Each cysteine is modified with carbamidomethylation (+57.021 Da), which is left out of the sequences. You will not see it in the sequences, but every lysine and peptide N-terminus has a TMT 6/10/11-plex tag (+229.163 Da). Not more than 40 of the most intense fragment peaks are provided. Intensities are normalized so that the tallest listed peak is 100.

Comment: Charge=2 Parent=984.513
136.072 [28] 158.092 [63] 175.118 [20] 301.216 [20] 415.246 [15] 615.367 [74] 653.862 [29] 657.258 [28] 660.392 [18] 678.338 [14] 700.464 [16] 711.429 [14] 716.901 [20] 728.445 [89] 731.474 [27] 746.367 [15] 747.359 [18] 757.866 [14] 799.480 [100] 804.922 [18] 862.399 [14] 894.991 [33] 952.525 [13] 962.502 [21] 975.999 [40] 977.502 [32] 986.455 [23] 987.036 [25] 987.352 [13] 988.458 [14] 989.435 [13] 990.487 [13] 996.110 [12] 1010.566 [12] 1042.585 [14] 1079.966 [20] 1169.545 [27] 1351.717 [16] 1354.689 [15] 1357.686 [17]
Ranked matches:
1) ANVTLAPNPDEVDEVR	0.99
Calculated mass: 1967.0163 Da | Explained intensity: 47% | Observed mass: 1967.011 Da | Order not shown by the fragments: A1-N2, V3-T4, P7-N8, P9-D10, V12-V15
Matched peaks:
136.072 [28][none] 158.092 [63][y(1)-NH3] 175.118 [20][y(1)] 301.216 [20][none] 415.246 [15][b(2)] 615.367 [74][b(4)] 653.862 [29][none] 657.258 [28][none] 660.392 [18][none] 678.338 [14][none] 700.464 [16][none] 711.429 [14][b(5)-NH3] 716.901 [20][none] 728.445 [89][b(5)] 731.474 [27][none] 746.367 [15][y(6)] 747.359 [18][none] 757.866 [14][none] 799.480 [100][b(6)] 804.922 [18][none] 862.399 [14][none] 894.991 [33][none] 952.525 [13][none] 962.502 [21][none] 975.999 [40][parent-NH3(2+)] 977.502 [32][none] 986.455 [23][none] 987.036 [25][none] 987.352 [13][none] 988.458 [14][none] 989.435 [13][none] 990.487 [13][none] 996.110 [12][none] 1010.566 [12][b(8)] 1042.585 [14][none] 1079.966 [20][none] 1169.545 [27][y(10)] 1351.717 [16][b(11)] 1354.689 [15][none] 1357.686 [17][none]

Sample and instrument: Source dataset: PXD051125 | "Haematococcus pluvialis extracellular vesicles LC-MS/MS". Recorded for this sample: organism: Haematococcus pluvialis; material: extracellular vesicles from culture medium; treatment: high light (350 µmol/m2/s) and sodium acetate (45 mM) stress; extract: exosome protein extraction kit, tryptic peptides; method: TMT labelling, HPLC fractionation, LC-MS/MS. The sample was digested using trypsin.